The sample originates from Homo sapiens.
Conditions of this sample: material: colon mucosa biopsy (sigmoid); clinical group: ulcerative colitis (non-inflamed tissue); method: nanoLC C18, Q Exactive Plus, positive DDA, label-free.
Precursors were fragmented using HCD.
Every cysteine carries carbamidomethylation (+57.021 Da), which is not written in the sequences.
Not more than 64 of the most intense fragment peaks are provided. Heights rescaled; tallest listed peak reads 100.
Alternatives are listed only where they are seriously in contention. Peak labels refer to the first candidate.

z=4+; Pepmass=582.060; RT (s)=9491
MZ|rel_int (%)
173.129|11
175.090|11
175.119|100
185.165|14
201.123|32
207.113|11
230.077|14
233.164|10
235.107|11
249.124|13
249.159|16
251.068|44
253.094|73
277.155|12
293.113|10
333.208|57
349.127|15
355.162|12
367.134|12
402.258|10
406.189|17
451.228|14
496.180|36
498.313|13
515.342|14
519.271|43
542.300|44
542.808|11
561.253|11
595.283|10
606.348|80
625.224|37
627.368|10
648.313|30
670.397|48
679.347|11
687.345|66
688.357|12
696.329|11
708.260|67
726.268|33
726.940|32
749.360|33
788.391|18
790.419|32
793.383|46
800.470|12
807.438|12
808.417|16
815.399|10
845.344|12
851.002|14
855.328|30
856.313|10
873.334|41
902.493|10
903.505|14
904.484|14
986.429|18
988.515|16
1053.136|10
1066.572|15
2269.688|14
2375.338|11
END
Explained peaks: 175.119 is y1, 230.077 is internal DN, 249.124 is internal TF, 249.159 is internal YL-CO, 253.094 is b2, 277.155 is internal YL, 293.113 is internal YE, 349.127 is b3-H2O, 367.134 is b3, 402.258 is y3, 496.180 is b4, 498.313 is y4-NH3, 515.342 is y4, 542.300 is y8^2, 606.348 is y9^2, 625.224 is b5, 627.368 is y5-NH3, 670.397 is y10^2, 708.260 is b6-H2O, 726.268 is b6, 726.940 is y11^2, 790.419 is y6-NH3, 800.470 is y12^2, 807.438 is y6, 845.344 is a7, 851.002 is y13^2, 855.328 is b7-H2O, 856.313 is b7-NH3, 873.334 is b7, 903.505 is y7-NH3, 986.429 is b8, 1066.572 is y8-NH3
Call: HDNEETFLKKYLYEIARR, probability 99%
Elemental formula: C105H161N29O31 | Protein: Albumin (ALB, P02768) | Neutral mass: 2324.211 Da | Residues the ladder does not order: H1-D2, Y11-L12, Y13-E14, A16-R17